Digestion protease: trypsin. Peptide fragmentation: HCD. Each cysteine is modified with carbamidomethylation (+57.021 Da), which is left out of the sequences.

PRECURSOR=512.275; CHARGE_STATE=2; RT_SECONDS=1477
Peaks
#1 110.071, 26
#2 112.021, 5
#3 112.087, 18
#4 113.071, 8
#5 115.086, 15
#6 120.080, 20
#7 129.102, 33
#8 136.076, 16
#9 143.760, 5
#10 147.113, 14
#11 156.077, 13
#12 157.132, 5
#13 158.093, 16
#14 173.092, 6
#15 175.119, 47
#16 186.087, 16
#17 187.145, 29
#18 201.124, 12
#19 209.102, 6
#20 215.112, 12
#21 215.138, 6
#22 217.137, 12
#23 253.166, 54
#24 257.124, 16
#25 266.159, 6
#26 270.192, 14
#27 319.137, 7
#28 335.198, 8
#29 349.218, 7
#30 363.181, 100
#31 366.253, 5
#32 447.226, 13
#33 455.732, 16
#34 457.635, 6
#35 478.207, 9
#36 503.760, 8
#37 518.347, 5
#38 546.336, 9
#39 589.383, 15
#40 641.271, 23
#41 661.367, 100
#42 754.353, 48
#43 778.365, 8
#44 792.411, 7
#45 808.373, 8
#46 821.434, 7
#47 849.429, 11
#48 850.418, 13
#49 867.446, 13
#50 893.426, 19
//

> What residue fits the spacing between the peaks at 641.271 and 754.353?
With a residue mass of 113.084, leucine or isoleucine (L/I) matches the gap of 113.082.

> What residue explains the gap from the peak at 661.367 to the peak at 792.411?
The two peaks differ by 131.044; this matches methionine (M), residue mass 131.040.

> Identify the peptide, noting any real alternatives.
  IRIYDMGR (0.99)

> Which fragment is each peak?
112.087 (immonium R-NH3); 136.076 (immonium Y); 158.093 (y1-NH3); 175.119 (y1); 215.112 (y2-NH3); 253.166 (b2-NH3); 270.192 (b2); 363.181 (y3); 366.253 (b3-NH3); 455.732 (y7^2+); 478.207 (y4); 503.760 (precursor-NH3^2+); 518.347 (a4); 546.336 (b4); 641.271 (y5); 661.367 (b5); 754.353 (y6); 792.411 (b6); 821.434 (a7); 849.429 (b7); 893.426 (y7-NH3)

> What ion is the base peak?
m/z 661.367: b5, the first 5 residues (IRIYD), charge 1+.

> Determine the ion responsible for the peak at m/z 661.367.
m/z 661.367, ion b5, the first 5 residues (IRIYD), charge 1+.